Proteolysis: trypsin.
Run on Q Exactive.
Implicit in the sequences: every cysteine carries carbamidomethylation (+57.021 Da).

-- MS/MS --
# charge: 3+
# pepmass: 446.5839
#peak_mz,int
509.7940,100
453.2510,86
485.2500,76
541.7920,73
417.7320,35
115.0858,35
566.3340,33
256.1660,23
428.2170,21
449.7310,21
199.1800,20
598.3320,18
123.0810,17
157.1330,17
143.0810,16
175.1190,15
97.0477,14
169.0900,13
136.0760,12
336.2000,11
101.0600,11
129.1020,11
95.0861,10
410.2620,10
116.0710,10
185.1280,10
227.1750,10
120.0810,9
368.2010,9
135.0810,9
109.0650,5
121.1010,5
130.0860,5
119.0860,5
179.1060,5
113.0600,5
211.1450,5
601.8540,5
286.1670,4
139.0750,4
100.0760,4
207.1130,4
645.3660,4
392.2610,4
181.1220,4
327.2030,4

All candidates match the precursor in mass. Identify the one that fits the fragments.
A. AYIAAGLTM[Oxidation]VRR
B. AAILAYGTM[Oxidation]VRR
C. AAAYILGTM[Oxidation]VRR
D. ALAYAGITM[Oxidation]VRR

B - AAILAYGTM[Oxidation]VRR.

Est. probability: 99%
Explained peaks: a2 (115.0858) | immonium Y (136.0760) | b2 (143.0810) | y1 (175.1190) | b3 (256.1660) | y6-64^2 (336.2000) | y6^2 (368.2010) | y7-64^2 (417.7320) | y7^2 (449.7310) | y8-64^2 (453.2510) | y8^2 (485.2500) | y9-64^2 (509.7940) | y9^2 (541.7920) | y10-64^2 (566.3340) | y10^2 (598.3320)